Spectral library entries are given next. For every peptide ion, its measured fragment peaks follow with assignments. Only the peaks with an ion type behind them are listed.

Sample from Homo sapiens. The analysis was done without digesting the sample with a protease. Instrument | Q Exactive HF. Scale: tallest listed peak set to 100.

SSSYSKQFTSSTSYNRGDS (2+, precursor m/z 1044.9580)
147.078, 20 a2; 407.158, 16 b4-H2O; 512.202, 14 b5; 711.315, 16 y6; 750.369, 32 b7-H2O; 768.369, 42 b7;
789.352, 14 y14++; 798.338, 18 y7; 832.884, 22 y15++; 899.383, 24 y8; 906.415, 24 b16++; 914.418, 16 y16++;
915.441, 32 b8; 986.396, 21 y9; 992.426, 36 b18++; 1001.461, 23 y18++; 1035.952, 48 prec-H2O++; 1036.445, 74 prec-NH3++;
1073.445, 59 y10; 1174.512, 83 y11; 1321.566, 100 y12; 1431.644, 21 y13-H2O; 1432.582, 24 y13-NH3; 1449.600, 97 y13;
1450.581, 42 y13 M+1; 1577.703, 21 y14; 1664.711, 24 y15
Confidence: 99%

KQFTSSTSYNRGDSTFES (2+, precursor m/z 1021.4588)
217.084, 13 y2-H2O; 231.109, 7 int. FT-H2O; 239.149, 37 b2-H2O; 240.133, 39 b2-NH3; 248.139, 9 int. QF-CO; 249.126, 11 int. FT;
257.159, 21 b2; 276.136, 15 int. QF; 277.120, 14 int. FE; 386.217, 14 b3-H2O; 387.207, 8 b3-NH3; 404.227, 22 b3;
487.268, 10 b4-H2O; 505.280, 10 b4; 574.297, 8 b5-H2O; 592.314, 8 b5; 679.346, 8 b6; 736.849, 28 b13++;
737.340, 15 b13++ M+1; 780.367, 13 b7; 822.388, 9 b15-NH3++; 830.874, 13 b15++; 831.377, 18 b15++ M+1; 881.378, 7 y8-NH3;
895.885, 14 b16-NH3++; 896.400, 7 b16-NH3++ M+1; 898.386, 9 y8; 904.413, 32 b16++; 948.394, 13 y17-H2O++; 959.950, 8 b17-H2O++;
960.419, 19 b17-NH3++; 968.928, 70 b17++; 995.438, 13 y9-NH3; 1012.439, 65 y9; 1030.463, 7 b9; 1175.493, 19 y10;
1262.520, 37 y11; 1263.543, 23 y11 M+1; 1300.609, 8 b11; 1345.552, 9 y12-H2O; 1363.601, 29 y12; 1432.625, 7 y13-H2O;
1450.578, 39 y13; 1472.647, 17 b13; 1537.615, 57 y14; 1620.663, 7 y15-H2O; 1638.641, 58 y15; 1767.680, 10 y16-H2O;
1768.706, 9 y16-NH3; 1785.697, 100 y16; 1896.737, 11 y17-NH3; 1913.776, 22 y17
Confidence: 99%